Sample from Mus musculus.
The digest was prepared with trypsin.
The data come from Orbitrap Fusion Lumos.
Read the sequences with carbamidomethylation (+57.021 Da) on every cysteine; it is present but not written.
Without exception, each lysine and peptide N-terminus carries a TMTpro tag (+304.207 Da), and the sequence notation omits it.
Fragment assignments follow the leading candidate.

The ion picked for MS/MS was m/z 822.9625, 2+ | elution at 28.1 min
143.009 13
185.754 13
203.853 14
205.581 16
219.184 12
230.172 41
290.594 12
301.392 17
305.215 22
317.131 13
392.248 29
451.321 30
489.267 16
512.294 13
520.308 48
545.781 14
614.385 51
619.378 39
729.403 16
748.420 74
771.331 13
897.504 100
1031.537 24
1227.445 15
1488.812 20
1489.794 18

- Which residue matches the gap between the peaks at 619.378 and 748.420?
  The gap equals 129.042 and corresponds to glutamate (E), which has a residue mass of 129.043.

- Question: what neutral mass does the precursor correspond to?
  By the relation M = (m/z − 1.00728) × 2, M is 1643.910 Da.

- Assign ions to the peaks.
    451.321 y1
  614.385 y2
  897.504 y5
  392.248 b1
  520.308 b2
  619.378 b3
  748.420 b4
  1031.537 b7
  305.215 cleaved tag

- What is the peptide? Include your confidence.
  SQVEPADYK
Conf.: 99%